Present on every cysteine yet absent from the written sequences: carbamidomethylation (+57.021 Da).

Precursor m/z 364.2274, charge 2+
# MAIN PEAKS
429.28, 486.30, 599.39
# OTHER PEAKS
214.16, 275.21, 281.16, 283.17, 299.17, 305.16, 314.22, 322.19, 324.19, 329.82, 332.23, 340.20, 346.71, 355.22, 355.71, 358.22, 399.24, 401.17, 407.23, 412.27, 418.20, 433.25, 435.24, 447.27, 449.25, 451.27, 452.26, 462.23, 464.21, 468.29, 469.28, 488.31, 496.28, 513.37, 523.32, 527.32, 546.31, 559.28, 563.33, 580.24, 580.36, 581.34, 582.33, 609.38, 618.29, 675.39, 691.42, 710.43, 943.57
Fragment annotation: y2 +KK (275.21); y3 +G (332.23); y4 +P (429.28); y5 +G (486.30); y6 +L (599.39); b3 +QLG (299.17); b6 +PGK (581.34); y3-H2O (314.22); y5-NH3 (469.28); b3-H2O (281.16); b6-H2O (563.33); a2 (214.16); parent-H2O^2+ (355.22); parent-NH3^2+ (355.71); int(GPGK) (340.20)
Likeliest peptide: QLGPGKK (confidence 0.99)
Mods: none
Chemical formula: C32H58N10O9
Precursor error: +2.0 ppm
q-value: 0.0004
Protein: Excitatory amino acid transporter 2 (Slc1a2, P43006)
Neutral mass: 726.440 Da
Order not fixed by the main ion series: none

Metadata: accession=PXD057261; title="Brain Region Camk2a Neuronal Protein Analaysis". Sample organism: Mus musculus. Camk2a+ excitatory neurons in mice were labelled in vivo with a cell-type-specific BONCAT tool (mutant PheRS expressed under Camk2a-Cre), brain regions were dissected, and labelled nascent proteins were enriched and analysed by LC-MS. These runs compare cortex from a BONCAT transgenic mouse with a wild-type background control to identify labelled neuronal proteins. Experimental condition: extract: BONCAT-labelled protein enrichment (DBCO beads). The peptides result from digestion with trypsin. The mass spectrometer was timsTOF Pro.